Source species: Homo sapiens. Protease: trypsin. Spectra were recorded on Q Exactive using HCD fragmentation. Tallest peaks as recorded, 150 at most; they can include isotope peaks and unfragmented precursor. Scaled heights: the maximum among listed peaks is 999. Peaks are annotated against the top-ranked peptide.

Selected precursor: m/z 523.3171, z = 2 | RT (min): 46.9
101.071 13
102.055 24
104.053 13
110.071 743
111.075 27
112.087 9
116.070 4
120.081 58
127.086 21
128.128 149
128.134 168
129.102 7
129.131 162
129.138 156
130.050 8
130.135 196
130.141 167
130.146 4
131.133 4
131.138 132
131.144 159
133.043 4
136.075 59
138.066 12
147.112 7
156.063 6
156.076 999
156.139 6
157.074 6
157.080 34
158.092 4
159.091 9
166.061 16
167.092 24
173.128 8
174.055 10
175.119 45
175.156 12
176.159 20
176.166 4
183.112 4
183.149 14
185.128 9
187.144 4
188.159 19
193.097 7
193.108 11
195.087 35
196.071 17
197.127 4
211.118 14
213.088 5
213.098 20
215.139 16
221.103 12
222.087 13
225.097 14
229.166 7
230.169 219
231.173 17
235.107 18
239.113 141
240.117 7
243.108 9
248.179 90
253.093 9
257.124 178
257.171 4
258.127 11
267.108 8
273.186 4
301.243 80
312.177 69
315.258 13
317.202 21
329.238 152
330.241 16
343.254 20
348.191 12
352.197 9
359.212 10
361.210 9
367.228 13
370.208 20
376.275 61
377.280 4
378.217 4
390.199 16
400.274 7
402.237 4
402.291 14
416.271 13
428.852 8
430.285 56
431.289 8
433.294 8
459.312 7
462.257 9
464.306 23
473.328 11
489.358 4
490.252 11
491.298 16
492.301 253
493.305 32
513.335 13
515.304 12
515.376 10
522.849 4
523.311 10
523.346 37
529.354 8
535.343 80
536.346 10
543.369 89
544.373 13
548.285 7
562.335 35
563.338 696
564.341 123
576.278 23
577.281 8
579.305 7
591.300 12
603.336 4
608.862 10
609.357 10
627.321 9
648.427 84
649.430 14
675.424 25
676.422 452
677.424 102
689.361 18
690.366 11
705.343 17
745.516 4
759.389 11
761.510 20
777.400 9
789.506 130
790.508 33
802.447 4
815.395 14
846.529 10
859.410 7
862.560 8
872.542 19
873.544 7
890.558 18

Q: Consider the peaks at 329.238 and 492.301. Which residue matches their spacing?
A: The interval measures 163.063 and matches tyrosine (Y), residue mass 163.063.

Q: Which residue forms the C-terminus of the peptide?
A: That is histidine (H).

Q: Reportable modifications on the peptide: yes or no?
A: Yes, it bears a TMT 6/10/11-plex tag on the N-terminus.

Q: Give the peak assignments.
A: 156.076 is y1 +H; 257.124 is y2 +T; 370.208 is y3 +L; 329.238 is b1 +[+229.1629]-V; 492.301 is b2 +Y; 563.338 is b3 +A; 676.422 is b4 +I; 789.506 is b5 +L; 890.558 is b6 +T; 138.066 is y1-18; 239.113 is y2-18; 352.197 is y3-18; 872.542 is b6-18; 301.243 is a1; 464.306 is a2; 535.343 is a3; 648.427 is a4; 761.510 is a5; 862.560 is a6; 523.311 is parent^2+; 185.128 is AI internal; 187.144 is LT-28 internal; 197.127 is LT-18 internal; 215.139 is LT internal; 235.107 is YA internal; 348.191 is YAI internal; 110.071 is Imm-H; 136.075 is Imm-Y; 230.169 is cleaved tag; 128.128 is reporter; 128.134 is reporter; 129.131 is reporter; 129.138 is reporter; 130.135 is reporter; 130.141 is reporter; 130.146 is reporter; 131.133 is reporter; 131.138 is reporter; 131.144 is reporter; 111.075 is Imm-H 13C; 157.080 is y1 13C; 231.173 is cleaved tag 13C; 240.117 is y2-18 13C; 258.127 is y2 13C; 330.241 is b1 13C; 493.305 is b2 13C; 536.346 is a3 13C; 564.341 is b3 13C; 649.430 is a4 13C; 677.424 is b4 13C; 790.508 is b5 13C; 873.544 is b6-18 13C

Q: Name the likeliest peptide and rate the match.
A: [+229.1629]-VYAILTH
Certainty: high, 98%

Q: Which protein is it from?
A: Ribose-phosphate pyrophosphokinase 1 (PRPS1, P60891), residues 244 to 250; it is shared, with other genes numbering 2.